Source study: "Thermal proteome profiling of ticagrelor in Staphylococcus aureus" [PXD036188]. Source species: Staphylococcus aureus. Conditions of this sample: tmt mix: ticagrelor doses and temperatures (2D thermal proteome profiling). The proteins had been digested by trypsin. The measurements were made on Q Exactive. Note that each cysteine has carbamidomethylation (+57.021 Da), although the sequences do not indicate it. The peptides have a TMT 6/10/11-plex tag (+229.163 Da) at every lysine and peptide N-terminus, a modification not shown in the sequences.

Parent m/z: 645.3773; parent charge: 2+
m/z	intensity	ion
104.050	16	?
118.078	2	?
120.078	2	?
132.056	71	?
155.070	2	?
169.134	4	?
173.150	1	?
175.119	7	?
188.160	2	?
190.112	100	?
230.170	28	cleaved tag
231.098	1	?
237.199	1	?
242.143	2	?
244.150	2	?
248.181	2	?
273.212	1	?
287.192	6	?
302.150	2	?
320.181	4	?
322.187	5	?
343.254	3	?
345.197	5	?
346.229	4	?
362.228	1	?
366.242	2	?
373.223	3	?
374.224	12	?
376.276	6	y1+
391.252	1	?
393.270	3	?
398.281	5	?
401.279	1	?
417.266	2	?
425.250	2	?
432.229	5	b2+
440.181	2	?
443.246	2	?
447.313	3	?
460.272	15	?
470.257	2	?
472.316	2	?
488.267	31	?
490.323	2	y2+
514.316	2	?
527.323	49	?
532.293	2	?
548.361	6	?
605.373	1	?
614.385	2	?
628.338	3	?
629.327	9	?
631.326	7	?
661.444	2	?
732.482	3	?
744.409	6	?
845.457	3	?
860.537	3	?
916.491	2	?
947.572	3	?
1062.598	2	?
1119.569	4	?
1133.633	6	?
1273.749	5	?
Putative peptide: SDSPALNK
Estimated confidence: 90%
Modifications: only the fixed ones | Theoretical neutral mass: 1288.7393 Da | Precursor mass error: +0.6 ppm | Intensity explained: 8% | Bond coverage: 3 of 7 | Source protein: Small ribosomal subunit protein uS12 (rpsL, P0A0G7) | Residues: 19-26 | Precursor neutral mass: 1288.740 Da